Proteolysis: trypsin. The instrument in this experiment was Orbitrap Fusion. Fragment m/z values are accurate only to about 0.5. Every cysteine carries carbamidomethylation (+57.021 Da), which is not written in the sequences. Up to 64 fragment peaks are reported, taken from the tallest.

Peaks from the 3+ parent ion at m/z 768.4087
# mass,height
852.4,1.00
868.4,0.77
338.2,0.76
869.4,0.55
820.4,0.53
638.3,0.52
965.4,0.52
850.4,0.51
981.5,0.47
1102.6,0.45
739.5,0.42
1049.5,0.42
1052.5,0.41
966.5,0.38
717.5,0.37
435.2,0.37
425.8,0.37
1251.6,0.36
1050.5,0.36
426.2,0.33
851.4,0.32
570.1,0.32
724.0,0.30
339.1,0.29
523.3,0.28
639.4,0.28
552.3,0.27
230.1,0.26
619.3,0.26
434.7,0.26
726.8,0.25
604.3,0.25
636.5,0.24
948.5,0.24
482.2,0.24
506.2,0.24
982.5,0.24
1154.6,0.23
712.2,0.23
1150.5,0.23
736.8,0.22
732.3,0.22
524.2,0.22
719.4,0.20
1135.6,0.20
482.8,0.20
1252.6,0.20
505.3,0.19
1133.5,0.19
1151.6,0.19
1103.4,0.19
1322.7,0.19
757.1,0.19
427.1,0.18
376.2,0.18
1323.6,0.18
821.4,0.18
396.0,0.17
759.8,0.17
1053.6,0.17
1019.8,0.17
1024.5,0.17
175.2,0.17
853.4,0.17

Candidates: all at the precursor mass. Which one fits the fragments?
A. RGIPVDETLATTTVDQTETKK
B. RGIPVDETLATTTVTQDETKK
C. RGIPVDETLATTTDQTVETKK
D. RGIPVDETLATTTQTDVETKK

D, peptide RGIPVDETLATTTQTDVETKK.

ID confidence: almost certain, 99%
Peaks accounted for: [(376.2, "y(3)"), (435.2, "b(8)²⁺"), (505.3, "y(4)"), (506.2, "b(5)-NH3"), (523.3, "b(5)"), (604.3, "y(5)"), (619.3, "b(12)-NH3²⁺ or b(12)-H2O²⁺"), (638.3, "b(6)"), (639.4, "b(6) iso1"), (719.4, "y(6)"), (759.8, "y(14)-H2O²⁺"), (820.4, "y(7)"), (821.4, "y(7) iso1"), (850.4, "b(16)²⁺ or b(8)-H2O"), (868.4, "b(8)"), (869.4, "b(8) iso1"), (948.5, "y(8)"), (981.5, "b(9)"), (982.5, "b(9) iso1"), (1049.5, "y(9)"), (1052.5, "b(10)"), (1053.6, "b(10) iso1"), (1133.5, "y(10)-NH3"), (1150.5, "y(10)"), (1151.6, "y(10) iso1"), (1251.6, "y(11)"), (1252.6, "y(11) iso1"), (1322.7, "y(12)"), (1323.6, "y(12) iso1")]